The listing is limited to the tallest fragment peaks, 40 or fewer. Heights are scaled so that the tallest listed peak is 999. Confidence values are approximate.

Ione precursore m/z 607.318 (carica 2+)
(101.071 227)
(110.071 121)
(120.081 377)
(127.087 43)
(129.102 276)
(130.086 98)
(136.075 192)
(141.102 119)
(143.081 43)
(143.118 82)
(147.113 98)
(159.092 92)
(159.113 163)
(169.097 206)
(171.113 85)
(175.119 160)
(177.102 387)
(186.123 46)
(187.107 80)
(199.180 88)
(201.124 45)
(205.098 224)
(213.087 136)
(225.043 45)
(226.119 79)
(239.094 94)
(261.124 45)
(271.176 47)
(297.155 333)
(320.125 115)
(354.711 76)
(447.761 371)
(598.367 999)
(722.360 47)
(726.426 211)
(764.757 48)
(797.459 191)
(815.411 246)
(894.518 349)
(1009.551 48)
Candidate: GFDPAQPLNVR, 99%
Formula: C54H84N16O16
Calculated monoisotopic mass: 1212.6251 Da
Explained intensity: 67%
Protein match: Nuclear pore complex protein Nup160 (Nup160, Q9Z0W3)
Location: 656-666
Organism: Mus musculus
Peaks accounted for:
(101.071 227) [immonium Q]
(110.071 121) [?]
(120.081 377) [immonium F]
(127.087 43) [?]
(129.102 276) [?]
(130.086 98) [?]
(136.075 192) [?]
(141.102 119) [internal-PA-CO]
(143.081 43) [?]
(143.118 82) [?]
(147.113 98) [?]
(159.092 92) [?]
(159.113 163) [?]
(169.097 206) [internal-PA]
(171.113 85) [?]
(175.119 160) [y1]
(177.102 387) [a2]
(186.123 46) [?]
(187.107 80) [?]
(199.180 88) [?]
(201.124 45) [?]
(205.098 224) [b2]
(213.087 136) [internal-DP]
(225.043 45) [?]
(226.119 79) [internal-QP]
(239.094 94) [?]
(261.124 45) [?]
(271.176 47) [?]
(297.155 333) [internal-PAQ]
(320.125 115) [b3]
(354.711 76) [?]
(447.761 371) [y8++]
(598.367 999) [y5]
(722.360 47) [?]
(726.426 211) [y6]
(764.757 48) [?]
(797.459 191) [y7]
(815.411 246) [?]
(894.518 349) [y8]
(1009.551 48) [y9]

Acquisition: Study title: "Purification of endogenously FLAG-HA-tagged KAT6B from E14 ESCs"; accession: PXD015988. The sample under study is from Mus musculus. The sample: strain: E14 embryonic stem cells; material: nuclear extract; genotype: endogenous N-terminal FLAG-HA-tagged Kat6b; treatment: FLAG affinity purification, bait KAT6B; extract: anti-FLAG pull-down eluate, in-gel trypsin digest. Protein digestion was performed with trypsin. Fragmentation was carried out by HCD, with Orbitrap Fusion Lumos as the instrument.